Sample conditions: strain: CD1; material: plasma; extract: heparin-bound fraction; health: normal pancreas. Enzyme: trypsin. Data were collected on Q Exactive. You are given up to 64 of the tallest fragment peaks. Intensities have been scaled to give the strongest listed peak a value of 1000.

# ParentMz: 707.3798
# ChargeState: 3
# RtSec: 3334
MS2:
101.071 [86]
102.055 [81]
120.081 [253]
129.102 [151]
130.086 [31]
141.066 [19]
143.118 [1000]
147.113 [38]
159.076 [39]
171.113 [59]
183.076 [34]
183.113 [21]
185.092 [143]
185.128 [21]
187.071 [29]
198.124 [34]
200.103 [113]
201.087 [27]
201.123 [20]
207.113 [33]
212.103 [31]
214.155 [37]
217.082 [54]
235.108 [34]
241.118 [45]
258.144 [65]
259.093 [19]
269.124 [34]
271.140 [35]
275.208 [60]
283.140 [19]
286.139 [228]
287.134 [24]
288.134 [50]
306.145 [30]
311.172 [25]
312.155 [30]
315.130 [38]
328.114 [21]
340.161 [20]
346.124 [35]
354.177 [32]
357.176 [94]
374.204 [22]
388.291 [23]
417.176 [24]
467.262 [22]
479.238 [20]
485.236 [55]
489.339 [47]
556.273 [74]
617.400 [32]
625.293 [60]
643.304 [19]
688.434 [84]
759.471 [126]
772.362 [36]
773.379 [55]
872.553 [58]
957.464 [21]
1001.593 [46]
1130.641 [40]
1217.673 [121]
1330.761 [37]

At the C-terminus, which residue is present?
Lysine, written K.

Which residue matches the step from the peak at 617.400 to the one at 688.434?
Observed 71.034, residue mass 71.037, matched to alanine (A).

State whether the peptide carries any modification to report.
Affirmative: carbamidomethylation on the N-terminus.

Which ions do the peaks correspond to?
101.071 = immonium Q; 102.055 = immonium E; 120.081 = immonium F; 129.102 = y1-H2O; 130.086 = y1-NH3; 141.066 = internal AS-H2O; 143.118 = a1; 147.113 = y1; 159.076 = internal AS; 171.113 = b1; 183.113 = internal LS-H2O; 185.128 = internal LA; 187.071 = internal DA; 200.103 = internal AQ; 201.123 = internal LS; 207.113 = internal SF-CO; 217.082 = internal SE; 235.108 = internal SF; 258.144 = a2; 259.093 = internal EE; 269.124 = internal QAS-H2O; 271.140 = internal AQA; 275.208 = y2; 286.139 = b2; 287.134 = internal QAS; 288.134 = internal ASF-H2O; 306.145 = internal ASF; 315.130 = internal DAQ; 328.114 = internal SEE-H2O; 346.124 = internal SEE; 357.176 = b3; 388.291 = y3; 485.236 = b4; 489.339 = y4; 556.273 = b5; 617.400 = y5; 625.293 = b6-H2O; 643.304 = b6; 688.434 = y6; 759.471 = y7; 772.362 = b7-H2O; 872.553 = y8; 1001.593 = y9; 1130.641 = y10; 1217.673 = y11; 1330.761 = y12

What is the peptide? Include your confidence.
[+57.0215]-LDAQASFLSEELAAQTIKK
ID confidence: 0.90
Could also be: none